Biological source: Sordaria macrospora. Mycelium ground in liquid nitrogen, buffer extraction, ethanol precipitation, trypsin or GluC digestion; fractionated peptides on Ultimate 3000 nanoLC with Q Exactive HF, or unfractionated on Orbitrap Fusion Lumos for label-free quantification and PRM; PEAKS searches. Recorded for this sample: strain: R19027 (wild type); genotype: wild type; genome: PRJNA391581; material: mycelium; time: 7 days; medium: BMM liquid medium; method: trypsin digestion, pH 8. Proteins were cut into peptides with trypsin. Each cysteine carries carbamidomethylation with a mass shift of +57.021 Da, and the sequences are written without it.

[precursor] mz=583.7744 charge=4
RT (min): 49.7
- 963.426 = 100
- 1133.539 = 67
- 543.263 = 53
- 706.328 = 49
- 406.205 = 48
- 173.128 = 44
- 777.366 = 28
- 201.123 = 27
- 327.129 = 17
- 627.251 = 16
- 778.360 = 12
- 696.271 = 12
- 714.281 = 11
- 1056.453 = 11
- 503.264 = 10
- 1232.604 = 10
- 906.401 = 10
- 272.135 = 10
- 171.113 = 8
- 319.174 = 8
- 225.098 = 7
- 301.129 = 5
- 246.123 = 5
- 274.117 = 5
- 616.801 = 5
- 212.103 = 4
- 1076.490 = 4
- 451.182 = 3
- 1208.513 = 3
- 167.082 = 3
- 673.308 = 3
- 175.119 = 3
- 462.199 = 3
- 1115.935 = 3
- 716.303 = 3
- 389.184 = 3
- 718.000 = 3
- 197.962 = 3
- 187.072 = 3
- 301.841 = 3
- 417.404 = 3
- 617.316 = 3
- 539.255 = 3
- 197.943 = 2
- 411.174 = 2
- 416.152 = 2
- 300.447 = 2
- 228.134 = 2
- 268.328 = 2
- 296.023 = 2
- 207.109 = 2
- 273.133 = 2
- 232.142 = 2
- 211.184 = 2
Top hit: ISPNDYHSWVGLGEAYHSSGR (prob. 0.99)
Backbone bonds with an ion: 12 of 20 | From protein: Uncharacterized protein (SMACR_08610, A0A8S8ZIB3) | Measured neutral mass: 2331.068 Da | Order not fixed by the main ion series: I1-S2, P3-W9, G11-L12
Peak assignments:
  175.119 y1
  232.142 y2
  319.174 y3
  406.205 y4
  543.263 y5
  272.135 y5++
  706.328 y6
  777.366 y7
  389.184 y7++
  906.401 y8
  963.426 y9
  1133.539 y11
  1232.604 y12
  616.801 y12++
  201.123 b2
  778.360 b14++
  173.128 a2
  171.113 int(GL)
  187.072 int(GE)
  212.103 int(PN)
  225.098 int(HS)
  228.134 int(GLG)
  246.123 int(SW-CO)
  273.133 int(YH-CO)
  274.117 int(SW)
  301.129 int(YH)
  327.129 int(PND)
  627.251 int(PNDYH)
  714.281 int(PNDYHS)